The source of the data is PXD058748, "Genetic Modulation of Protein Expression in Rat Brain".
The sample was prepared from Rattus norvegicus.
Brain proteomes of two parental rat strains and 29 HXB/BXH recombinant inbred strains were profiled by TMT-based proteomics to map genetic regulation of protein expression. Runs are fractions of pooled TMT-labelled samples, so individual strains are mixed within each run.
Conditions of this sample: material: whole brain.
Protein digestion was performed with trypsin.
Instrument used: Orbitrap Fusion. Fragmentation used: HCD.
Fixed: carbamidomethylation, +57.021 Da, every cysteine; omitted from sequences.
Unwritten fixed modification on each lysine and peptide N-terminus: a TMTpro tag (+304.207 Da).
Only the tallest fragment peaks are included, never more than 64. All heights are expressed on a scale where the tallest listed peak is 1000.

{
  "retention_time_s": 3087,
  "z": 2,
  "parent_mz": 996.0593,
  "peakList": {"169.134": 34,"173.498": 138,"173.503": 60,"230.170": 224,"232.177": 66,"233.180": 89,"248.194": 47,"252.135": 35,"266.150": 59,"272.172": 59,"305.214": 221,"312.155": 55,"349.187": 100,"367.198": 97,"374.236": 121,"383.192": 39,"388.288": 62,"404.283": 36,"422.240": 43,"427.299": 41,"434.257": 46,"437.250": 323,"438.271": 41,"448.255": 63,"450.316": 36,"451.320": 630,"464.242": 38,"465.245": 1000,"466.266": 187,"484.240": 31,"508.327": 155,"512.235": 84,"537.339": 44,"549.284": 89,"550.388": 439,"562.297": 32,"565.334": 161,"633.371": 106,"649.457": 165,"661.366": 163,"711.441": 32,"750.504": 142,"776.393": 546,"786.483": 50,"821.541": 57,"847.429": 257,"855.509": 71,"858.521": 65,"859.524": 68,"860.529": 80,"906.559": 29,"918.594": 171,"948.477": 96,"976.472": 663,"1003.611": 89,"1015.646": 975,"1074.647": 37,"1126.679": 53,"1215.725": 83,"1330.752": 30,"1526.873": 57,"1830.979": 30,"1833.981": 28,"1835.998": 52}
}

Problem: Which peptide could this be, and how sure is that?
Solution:
* CPVDAEPPATVVK, probability 0.99

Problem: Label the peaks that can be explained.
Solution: 451.320 is y1; 550.388 is y2; 649.457 is y3; 750.504 is y4; 821.541 is y5; 918.594 is y6; 1015.646 is y7; 508.327 is y7++; 1215.725 is y9; 1330.752 is y10; 1526.873 is y12; 465.245 is b1; 562.297 is b2; 661.366 is b3; 776.393 is b4; 847.429 is b5; 976.472 is b6; 1126.679 is y8-H2O; 437.250 is a1; 633.371 is a3; 948.477 is a6; 266.150 is internal-PPA; 312.155 is internal-PVD; 367.198 is internal-PPAT; 383.192 is internal-PVDA; 466.266 is internal-PPATV; 512.235 is internal-PVDAE; 565.334 is internal-PPATVV; 305.214 is tag ion

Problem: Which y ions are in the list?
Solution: y1, y2, y3, y4, y5, y6, y7, y9, y10 and y12.

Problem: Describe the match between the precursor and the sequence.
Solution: With a calculated m/z of 996.0600, the error comes to -0.7 ppm.

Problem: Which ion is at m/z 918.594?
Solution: You are looking at y6 at m/z 918.594, which corresponds to the last 6 residues (PATVVK), charge 1+.